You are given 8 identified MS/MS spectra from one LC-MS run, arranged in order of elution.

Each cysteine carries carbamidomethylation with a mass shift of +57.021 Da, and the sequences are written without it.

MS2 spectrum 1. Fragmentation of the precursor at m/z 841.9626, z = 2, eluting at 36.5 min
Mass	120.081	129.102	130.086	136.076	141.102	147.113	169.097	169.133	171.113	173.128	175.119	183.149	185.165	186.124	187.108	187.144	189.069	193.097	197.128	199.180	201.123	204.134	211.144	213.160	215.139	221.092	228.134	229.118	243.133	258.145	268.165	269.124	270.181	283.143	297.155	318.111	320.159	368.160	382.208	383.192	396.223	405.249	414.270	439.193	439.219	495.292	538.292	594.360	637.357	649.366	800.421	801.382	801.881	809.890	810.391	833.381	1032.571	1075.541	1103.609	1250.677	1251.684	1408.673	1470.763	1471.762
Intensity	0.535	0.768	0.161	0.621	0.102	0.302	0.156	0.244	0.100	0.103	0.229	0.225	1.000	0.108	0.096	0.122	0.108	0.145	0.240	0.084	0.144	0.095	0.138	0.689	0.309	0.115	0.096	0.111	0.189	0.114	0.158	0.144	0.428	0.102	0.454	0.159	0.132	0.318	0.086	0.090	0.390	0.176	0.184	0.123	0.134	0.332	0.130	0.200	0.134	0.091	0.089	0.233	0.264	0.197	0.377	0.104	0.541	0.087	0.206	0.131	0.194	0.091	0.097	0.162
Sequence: IVGYFAPAQVVVYEK 99%
Assigned peaks: imm F 120.081, y1-H2O 129.102, y1-NH3 130.086, imm Y 136.076, y1 147.113, a2 185.165, b2 213.160, y2-H2O 258.145, b3 270.181, int. PAQ 297.155, int. VGY 320.159, int. GYF 368.160, int. PAQV 396.223, y3 439.219, int. PAQVV 495.292, y4 538.292, int. PAQVVV 594.360, y5 637.357, y9 1032.571, y10 1103.609, y11 1250.677, y11+i 1251.684, y13 1470.763, y13+i 1471.762

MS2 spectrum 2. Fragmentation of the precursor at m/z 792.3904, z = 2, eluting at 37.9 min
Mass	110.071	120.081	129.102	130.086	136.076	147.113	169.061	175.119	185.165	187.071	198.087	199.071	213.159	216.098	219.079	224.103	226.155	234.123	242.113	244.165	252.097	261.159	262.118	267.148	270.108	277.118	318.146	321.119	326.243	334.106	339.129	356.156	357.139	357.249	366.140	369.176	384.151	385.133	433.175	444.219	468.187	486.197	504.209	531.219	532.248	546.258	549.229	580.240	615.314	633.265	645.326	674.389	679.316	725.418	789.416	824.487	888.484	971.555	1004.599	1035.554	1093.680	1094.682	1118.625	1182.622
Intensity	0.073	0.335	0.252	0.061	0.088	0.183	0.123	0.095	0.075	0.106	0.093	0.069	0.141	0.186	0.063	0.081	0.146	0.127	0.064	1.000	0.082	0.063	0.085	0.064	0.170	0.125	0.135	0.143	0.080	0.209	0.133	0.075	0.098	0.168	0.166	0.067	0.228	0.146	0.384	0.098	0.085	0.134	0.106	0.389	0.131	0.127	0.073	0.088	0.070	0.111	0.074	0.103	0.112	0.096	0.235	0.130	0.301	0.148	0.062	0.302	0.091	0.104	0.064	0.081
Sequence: EGTNFFVDAM(+15.99)VIPK 99%
Assigned peaks: imm F 120.081, y1-H2O 129.102, y1-NH3 130.086, y1 147.113, b2-H2O 169.061, int. VI-CO 185.165, b2 187.071, int. TN-H2O 198.087, int. VI 213.159, int. TN 216.098, int. AM(+15.99) 219.079, y2-H2O 226.155, int. NF-CO 234.123, y2 244.165, int. NF 262.118, b3-H2O 270.108, int. AM(+15.99)V 318.146, int. DAM(+15.99) 334.106, y3 357.249, b4-H2O 384.151, b4-NH3 385.133, int. VDAM(+15.99) 433.175, b5-H2O 531.219, b5 549.229, y6 674.389, y7-CH4SO 725.418, y7 789.416, y8-CH4SO 824.487, y8 888.484, y9-CH4SO 971.555, y9 1035.554, y10-CH4SO 1118.625, y10 1182.622

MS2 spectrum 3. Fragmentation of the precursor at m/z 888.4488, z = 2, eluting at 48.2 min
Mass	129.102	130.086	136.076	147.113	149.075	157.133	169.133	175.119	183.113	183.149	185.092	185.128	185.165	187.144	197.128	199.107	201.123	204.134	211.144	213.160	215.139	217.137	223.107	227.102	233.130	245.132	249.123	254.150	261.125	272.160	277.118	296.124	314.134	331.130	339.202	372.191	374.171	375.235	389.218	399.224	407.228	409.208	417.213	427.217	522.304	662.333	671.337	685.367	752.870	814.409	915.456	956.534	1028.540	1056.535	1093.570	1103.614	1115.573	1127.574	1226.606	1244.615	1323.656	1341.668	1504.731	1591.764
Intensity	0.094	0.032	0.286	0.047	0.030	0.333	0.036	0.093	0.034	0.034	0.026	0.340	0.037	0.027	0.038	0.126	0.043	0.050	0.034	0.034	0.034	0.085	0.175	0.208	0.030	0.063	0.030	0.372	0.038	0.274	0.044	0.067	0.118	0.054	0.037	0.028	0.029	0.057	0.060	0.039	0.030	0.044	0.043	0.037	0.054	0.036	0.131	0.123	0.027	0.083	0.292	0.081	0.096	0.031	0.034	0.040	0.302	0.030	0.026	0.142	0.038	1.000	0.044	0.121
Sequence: AISYPESITEYFSLR 99%
Assigned peaks: imm Y 136.076, a2 157.133, y1 175.119, int. IS-H2O 183.113, b2 185.128, int. IT-CO 187.144, int. IT-H2O 197.128, int. PE-CO 199.107, int. IS 201.123, int. IT 215.139, int. PE 227.102, int. YP-CO 233.130, b3-H2O 254.150, int. YP 261.125, b3 272.160, int. PES-H2O 296.124, int. PES 314.134, y3 375.235, b4-H2O 417.213, int. PESI 427.217, y4 522.304, y11-H2O(2+) 662.333, y11(2+) 671.337, y5 685.367, y12(2+) 752.870, y6 814.409, y7 915.456, y8 1028.540, y9 1115.573, y10-H2O 1226.606, y10 1244.615, y11-H2O 1323.656, y11 1341.668, y12 1504.731, y13 1591.764

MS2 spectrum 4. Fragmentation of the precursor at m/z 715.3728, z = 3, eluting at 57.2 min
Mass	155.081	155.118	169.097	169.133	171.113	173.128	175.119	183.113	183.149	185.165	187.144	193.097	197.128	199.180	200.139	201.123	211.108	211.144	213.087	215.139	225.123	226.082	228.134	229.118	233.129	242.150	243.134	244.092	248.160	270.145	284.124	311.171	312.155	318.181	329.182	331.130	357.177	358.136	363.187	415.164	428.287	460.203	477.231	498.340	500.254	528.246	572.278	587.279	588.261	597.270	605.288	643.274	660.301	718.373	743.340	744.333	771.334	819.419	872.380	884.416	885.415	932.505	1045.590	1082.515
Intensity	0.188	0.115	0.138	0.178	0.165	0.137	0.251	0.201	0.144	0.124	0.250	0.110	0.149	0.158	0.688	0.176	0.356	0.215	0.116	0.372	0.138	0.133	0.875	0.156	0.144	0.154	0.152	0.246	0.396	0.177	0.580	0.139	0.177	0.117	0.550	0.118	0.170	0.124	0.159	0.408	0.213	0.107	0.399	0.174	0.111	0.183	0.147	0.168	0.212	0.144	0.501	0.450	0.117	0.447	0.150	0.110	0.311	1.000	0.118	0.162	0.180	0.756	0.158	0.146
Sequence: NLTPGEMLDQILTIQNDTK 90%
Assigned peaks: int. PG 155.081, int. LT-CO 187.144, int. LT-H2O 197.128, a2 200.139, int. LD-CO 201.123, b2-NH3 211.108, int. LT 215.139, b2 228.134, int. LD 229.118, int. QI 242.150, int. DQ 244.092, y2 248.160, int. PGE 284.124, b3-H2O 311.171, b3-NH3 312.155, b3 329.182, int. LDQ 357.177, int. QND 358.136, y3 363.187, int. PGEM 415.164, y4-NH3 460.203, y4 477.231, int. PGEML 528.246, y5-H2O 587.279, y5-NH3 588.261, y5 605.288, int. PGEMLD 643.274, y6 718.373, b7 743.340, y7 819.419, y8 932.505, y9 1045.590

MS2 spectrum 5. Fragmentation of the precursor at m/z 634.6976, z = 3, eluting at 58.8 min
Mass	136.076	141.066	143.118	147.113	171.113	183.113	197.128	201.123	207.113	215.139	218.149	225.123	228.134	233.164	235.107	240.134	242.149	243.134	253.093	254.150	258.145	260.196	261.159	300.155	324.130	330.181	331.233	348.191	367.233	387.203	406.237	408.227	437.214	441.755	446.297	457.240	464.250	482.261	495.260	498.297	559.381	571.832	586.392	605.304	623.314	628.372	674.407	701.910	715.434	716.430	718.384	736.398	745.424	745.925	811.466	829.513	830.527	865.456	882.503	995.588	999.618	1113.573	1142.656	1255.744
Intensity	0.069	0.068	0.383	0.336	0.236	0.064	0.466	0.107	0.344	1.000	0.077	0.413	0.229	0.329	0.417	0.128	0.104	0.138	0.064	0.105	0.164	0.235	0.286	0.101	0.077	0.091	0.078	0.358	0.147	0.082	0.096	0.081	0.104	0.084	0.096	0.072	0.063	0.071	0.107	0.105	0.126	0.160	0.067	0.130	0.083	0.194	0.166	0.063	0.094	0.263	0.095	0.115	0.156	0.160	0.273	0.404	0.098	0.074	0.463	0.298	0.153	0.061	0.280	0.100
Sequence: ELGLSFLFIAHDLSVIK 99%
Assigned peaks: int. LG-CO 143.118, y1 147.113, int. LG 171.113, int. LS-H2O 183.113, int. LS 201.123, int. SF-CO 207.113, a2 215.139, b2-H2O 225.123, int. FL-CO 233.164, int. SF 235.107, int. GLS-H2O 240.134, b2 243.134, int. HD 253.093, int. GLS 258.145, y2 260.196, int. FL 261.159, b3 300.155, int. AHD 324.130, int. LSF-H2O 330.181, int. LSF 348.191, y7(2+) 406.237, int. FLF 408.227, int. IAHD 437.214, y8(2+) 441.755, y4 446.297, b5-H2O 482.261, int. SFLF 495.260, y9(2+) 498.297, y5 559.381, y10(2+) 571.832, y11(2+) 628.372, y6 674.407, y12(2+) 701.910, y13(2+) 745.424, y13(2+)+i 745.925, y7 811.466, y8 882.503, y9 995.588, y10 1142.656, y11 1255.744

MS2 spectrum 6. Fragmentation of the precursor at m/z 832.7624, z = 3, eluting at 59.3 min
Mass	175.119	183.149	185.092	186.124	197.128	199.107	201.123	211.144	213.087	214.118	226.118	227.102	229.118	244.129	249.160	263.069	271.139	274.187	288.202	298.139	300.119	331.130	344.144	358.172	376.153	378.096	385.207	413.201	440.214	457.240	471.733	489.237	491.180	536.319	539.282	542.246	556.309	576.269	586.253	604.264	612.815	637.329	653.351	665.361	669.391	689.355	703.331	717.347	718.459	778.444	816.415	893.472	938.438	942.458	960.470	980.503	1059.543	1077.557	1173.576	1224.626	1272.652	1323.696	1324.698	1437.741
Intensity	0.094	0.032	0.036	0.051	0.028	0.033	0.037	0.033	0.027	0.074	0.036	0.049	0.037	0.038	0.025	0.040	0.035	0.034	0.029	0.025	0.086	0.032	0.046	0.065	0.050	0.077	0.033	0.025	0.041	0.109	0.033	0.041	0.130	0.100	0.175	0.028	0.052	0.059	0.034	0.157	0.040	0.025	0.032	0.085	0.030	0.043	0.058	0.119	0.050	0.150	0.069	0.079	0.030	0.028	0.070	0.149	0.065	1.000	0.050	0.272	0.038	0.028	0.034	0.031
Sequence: LDDM(+15.99)LIVSGVNVFPSDIEYVVR 99%
Assigned peaks: y1 175.119, int. PS 185.092, int. VN-CO 186.124, a2 201.123, int. VN 214.118, int. VSG-H2O 226.118, b2 229.118, int. VSG 244.129, int. DM(+15.99) 263.069, int. GVN 271.139, y2 274.187, int. PSD 300.119, b3 344.144, int. SGVN 358.172, int. DM(+15.99)L 376.153, int. DDM(+15.99) 378.096, int. PSDI 413.201, int. DM(+15.99)LI 489.237, b4 491.180, y4 536.319, y9(2+) 539.282, int. PSDIE 542.246, a5 576.269, b5-H2O 586.253, b5 604.264, y10(2+) 612.815, y11-H2O(2+) 653.351, y5 665.361, a6 689.355, b6 717.347, y6 778.444, b7 816.415, y7 893.472, b9-H2O 942.458, b9 960.470, y8 980.503, b10 1059.543, y9 1077.557, b11 1173.576, y10 1224.626, b12 1272.652, y11 1323.696, y11+i 1324.698, y12 1437.741

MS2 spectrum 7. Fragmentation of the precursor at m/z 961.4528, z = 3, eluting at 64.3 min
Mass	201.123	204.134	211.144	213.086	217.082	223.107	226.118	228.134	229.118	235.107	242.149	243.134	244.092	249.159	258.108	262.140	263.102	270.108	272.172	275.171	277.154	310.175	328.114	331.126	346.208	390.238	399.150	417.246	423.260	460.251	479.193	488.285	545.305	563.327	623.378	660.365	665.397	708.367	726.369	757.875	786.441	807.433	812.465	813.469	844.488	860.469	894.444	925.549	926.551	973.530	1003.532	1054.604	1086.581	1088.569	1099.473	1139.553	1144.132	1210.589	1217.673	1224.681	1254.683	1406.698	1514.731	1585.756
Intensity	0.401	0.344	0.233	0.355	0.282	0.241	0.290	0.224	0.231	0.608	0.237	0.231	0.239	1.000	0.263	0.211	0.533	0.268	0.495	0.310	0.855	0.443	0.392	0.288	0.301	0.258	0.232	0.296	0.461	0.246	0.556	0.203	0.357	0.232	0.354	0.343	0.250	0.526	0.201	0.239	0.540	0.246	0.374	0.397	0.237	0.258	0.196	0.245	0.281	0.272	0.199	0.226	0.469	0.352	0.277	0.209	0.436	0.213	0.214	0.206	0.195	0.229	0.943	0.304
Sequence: VFNM(+15.99)GVGFCAVVAPDDVDEALSILGDR 90%
Assigned peaks: y4 460.251, y6 660.365, y14(2+) 757.875, y8 844.488, y9 973.530, y10 1088.569, b10 1099.473, y14 1514.731, y15 1585.756

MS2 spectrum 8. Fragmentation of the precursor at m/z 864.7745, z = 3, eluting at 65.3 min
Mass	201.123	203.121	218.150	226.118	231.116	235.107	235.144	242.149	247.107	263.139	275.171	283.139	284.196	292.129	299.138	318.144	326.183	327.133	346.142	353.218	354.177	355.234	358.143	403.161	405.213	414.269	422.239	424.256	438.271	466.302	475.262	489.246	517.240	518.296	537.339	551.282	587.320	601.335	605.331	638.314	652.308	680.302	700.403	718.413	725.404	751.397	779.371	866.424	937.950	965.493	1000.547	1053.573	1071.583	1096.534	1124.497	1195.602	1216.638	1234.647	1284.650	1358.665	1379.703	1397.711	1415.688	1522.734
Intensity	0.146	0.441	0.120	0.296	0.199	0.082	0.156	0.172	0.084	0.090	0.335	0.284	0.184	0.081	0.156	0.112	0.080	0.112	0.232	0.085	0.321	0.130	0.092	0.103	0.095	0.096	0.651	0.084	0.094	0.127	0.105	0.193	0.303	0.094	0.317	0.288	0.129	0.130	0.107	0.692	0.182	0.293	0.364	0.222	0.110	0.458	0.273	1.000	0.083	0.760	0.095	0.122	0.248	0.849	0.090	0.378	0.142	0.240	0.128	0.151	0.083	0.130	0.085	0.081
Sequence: LGLAYTVPQGAYYVMVDISEFGAK 99%
Assigned peaks: y2-NH3 201.123, y2 218.150, int. PQ 226.118, int. AY 235.107, int. YV-CO 235.144, int. GLA 242.149, int. YV 263.139, y3 275.171, int. PQG 283.139, b3 284.196, int. GAY 292.129, int. YY-CO 299.138, int. YY 327.133, int. MVD 346.142, int. PQGA 354.177, b4 355.234, y4-NH3 405.213, y4 422.239, int. PQGAY 517.240, b5 518.296, y5 551.282, b6-H2O 601.335, y6 638.314, int. PQGAYY 680.302, b7-H2O 700.403, b7 718.413, y7 751.397, y8 866.424, y17(2+) 937.950, y9 965.493, b10 1000.547, b11-H2O 1053.573, b11 1071.583, y10 1096.534, y11 1195.602, b12-H2O 1216.638, b12 1234.647, y12 1358.665, b13-H2O 1379.703, b13 1397.711
Probably co-isolated: VMTATASQGLAFMWEMLHIAAASR (3+), giving b2 231.116, y5 475.262, y7 725.404, y11 1284.650, y12 1415.688

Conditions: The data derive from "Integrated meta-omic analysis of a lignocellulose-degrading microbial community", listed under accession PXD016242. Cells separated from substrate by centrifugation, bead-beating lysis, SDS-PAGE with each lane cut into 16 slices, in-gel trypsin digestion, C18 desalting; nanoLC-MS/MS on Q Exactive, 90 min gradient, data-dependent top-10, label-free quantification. The sample: organism: SEM1b microbial consortium (Ruminiclostridium thermocellum, Coprothermobacter proteolyticus, Methanothermobacter thermautotrophicus and others); material: cells from culture; medium: spruce cellulose medium; time: 13 h. Digestion: trypsin. The spectra come from Q Exactive, and fragmentation was by HCD.